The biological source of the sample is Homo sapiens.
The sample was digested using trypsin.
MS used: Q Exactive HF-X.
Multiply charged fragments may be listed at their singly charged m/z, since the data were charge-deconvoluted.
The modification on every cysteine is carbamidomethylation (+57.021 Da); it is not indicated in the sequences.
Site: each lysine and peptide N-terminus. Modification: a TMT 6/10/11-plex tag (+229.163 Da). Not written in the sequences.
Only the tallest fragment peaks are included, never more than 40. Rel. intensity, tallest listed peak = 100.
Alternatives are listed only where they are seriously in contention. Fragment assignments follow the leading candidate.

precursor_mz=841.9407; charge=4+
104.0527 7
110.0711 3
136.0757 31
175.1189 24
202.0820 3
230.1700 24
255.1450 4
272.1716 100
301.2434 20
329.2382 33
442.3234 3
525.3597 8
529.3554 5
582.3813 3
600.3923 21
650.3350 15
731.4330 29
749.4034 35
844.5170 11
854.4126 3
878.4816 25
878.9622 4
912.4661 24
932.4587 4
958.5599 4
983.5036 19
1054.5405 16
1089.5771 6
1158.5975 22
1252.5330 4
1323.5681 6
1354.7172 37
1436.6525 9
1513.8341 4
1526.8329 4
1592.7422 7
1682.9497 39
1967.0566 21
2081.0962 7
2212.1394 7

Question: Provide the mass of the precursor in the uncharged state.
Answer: 3363.734 Da. Working: subtract the proton mass 1.00728 from the m/z, then multiply by 4.

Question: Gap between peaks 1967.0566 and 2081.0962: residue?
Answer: Spacing 114.0396 -> asparagine (N), residue mass 114.0429.

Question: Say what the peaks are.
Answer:
  175.12 y1
  878.48 y7
  1513.83 y10
  878.96 y12++
  1967.06 y14
  2081.10 y15
  2212.14 y16
  650.34 b4
  749.40 b5
  912.47 b6
  983.50 b7
  1054.54 b8
  104.05 Imm-M
  110.07 Imm-H
  136.08 Imm-Y
  230.17 cleaved tag

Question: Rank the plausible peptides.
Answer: AYGEVYAAVMNPINEYKDPENILHR (confident)